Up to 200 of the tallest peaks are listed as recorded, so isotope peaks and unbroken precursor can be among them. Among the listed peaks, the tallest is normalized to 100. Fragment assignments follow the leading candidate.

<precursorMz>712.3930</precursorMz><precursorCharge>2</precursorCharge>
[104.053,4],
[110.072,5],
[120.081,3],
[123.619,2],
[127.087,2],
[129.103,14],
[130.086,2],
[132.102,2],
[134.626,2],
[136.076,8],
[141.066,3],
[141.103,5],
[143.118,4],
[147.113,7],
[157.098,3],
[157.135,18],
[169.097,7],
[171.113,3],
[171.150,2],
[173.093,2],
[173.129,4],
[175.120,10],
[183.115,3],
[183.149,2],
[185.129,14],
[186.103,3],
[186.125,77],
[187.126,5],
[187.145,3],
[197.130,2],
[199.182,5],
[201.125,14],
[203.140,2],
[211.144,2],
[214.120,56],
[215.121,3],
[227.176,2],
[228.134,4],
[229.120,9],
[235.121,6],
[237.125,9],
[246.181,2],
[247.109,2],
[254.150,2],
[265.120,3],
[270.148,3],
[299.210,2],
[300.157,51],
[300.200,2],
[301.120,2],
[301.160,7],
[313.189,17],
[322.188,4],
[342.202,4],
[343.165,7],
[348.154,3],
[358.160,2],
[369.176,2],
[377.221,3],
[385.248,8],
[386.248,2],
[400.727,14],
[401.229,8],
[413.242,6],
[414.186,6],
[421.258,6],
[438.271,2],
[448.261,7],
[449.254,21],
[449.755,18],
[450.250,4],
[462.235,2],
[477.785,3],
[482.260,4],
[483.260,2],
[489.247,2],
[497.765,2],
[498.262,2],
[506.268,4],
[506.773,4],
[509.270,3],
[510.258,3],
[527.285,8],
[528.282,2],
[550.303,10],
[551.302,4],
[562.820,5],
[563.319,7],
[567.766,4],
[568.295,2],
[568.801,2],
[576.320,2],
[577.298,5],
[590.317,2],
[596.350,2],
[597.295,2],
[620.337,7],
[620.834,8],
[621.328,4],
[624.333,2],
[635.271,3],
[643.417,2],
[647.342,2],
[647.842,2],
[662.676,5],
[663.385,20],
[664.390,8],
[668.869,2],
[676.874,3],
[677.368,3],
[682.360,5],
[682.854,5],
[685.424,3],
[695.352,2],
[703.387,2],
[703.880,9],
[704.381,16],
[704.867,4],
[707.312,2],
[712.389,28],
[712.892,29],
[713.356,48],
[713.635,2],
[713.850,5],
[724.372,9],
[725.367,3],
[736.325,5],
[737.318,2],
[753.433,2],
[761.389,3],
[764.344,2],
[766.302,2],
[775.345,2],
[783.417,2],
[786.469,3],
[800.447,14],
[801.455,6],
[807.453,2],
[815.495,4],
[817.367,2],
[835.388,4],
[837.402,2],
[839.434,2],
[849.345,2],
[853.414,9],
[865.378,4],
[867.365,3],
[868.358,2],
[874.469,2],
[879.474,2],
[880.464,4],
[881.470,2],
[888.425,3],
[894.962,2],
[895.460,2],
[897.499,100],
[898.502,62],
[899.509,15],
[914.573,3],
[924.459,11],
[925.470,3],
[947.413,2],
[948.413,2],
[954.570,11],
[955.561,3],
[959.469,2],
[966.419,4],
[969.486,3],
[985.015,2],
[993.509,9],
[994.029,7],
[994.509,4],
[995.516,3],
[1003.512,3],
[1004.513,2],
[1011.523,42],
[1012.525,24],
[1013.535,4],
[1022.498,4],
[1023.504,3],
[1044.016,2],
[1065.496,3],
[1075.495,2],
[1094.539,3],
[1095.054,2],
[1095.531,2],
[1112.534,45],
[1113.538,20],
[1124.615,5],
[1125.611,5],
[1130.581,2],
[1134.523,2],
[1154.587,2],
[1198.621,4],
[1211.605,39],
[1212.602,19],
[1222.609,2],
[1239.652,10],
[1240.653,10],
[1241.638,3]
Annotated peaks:
* 175.120 = y1+
* 322.188 = y2+
* 421.258 = y3+
* 550.303 = y4+
* 663.385 = y5+
* 800.447 = y6+
* 400.727 = y6++
* 897.499 = y7+
* 449.254 = y7++
* 562.820 = y9++
* 1239.652 = y10+
* 620.337 = y10++
* 676.874 = y11++
* 185.129 = b2+
* 300.157 = b3+
* 413.242 = b4+
* 527.285 = b5+
* 624.333 = b6+
* 783.417 = y6-NH3+
* 880.464 = y7-NH3+
* 497.765 = y8-NH3++
* 509.270 = b5-H2O+
* 510.258 = b5-NH3+
* 157.135 = a2+
* 385.248 = a4+
* 703.387 = precursor-H2O++
* 703.880 = precursor-NH3++
* 712.389 = precursor++
* 201.125 = internal LD-CO
* 228.134 = internal LN
* 229.120 = internal LD
* 235.121 = internal PH
* 342.202 = internal LDL
* 343.165 = internal DLN
* 576.320 = internal PHLEV
* 110.072 = Imm-H
* 120.081 = Imm-F
* 301.160 = b3+ isotope
* 386.248 = a4+ isotope
* 401.229 = y6++ isotope
* 449.755 = y7++ isotope
* 498.262 = y8-NH3++ isotope
* 551.302 = y4+ isotope
* 563.319 = y9++ isotope
* 620.834 = y10++ isotope
* 664.390 = y5+ isotope
* 704.381 = precursor-NH3++ isotope
* 712.892 = precursor++ isotope
* 801.455 = y6+ isotope
* 881.470 = y7-NH3+ isotope
* 898.502 = y7+ isotope
* 899.509 = y7+ 2nd isotope
* 1240.653 = y10+ isotope
Best candidate: ALDLNPHLEVFR (99%)
PTMs: none; Molecular formula: C65H102N18O18; Precursor mass error: +6.7 ppm; Share of listed intensity explained: 43%; Bonds covered: 11 of 11; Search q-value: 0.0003; Observed mass: 1422.771 Da; Cleavage: one end was not made by the enzyme

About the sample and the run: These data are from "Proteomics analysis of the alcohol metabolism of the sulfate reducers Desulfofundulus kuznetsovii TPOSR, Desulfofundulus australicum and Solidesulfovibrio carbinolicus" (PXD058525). The sample was digested using trypsin. Data were collected with HCD fragmentation on Orbitrap Exploris 480.